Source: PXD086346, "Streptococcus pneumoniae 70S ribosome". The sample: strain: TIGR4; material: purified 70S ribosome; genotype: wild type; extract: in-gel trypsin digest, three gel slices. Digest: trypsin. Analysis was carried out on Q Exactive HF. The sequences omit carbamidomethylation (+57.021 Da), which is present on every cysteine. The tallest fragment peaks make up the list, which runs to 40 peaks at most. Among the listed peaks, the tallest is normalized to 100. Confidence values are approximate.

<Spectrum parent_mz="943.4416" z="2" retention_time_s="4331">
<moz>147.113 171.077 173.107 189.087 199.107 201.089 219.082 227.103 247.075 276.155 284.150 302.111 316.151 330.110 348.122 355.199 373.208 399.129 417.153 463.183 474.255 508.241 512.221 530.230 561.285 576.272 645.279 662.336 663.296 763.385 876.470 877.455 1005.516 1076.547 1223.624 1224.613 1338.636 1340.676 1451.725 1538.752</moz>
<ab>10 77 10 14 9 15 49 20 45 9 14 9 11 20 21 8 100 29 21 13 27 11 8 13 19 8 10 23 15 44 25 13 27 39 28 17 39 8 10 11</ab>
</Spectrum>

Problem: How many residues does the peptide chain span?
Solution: 17 residues.

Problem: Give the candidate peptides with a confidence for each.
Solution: N[Deamidated]MTSLDFAEITTSTPEK (prob. 0.98)

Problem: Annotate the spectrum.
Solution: {"147.113": "y1", "171.077": "int TS-H2O", "189.087": "int TS", "199.107": "int TP", "219.082": "a2", "227.103": "int PE", "247.075": "b2", "276.155": "y2", "316.151": "int SLD", "330.110": "b3-H2O", "348.122": "b3", "355.199": "y3-H2O", "373.208": "y3", "463.183": "int DFAE", "474.255": "y4", "530.230": "b5-H2O", "561.285": "y5", "662.336": "y6", "763.385": "y7", "876.470": "y8", "1005.516": "y9", "1076.547": "y10", "1223.624": "y11", "1338.636": "y12", "1451.725": "y13", "1538.752": "y14"}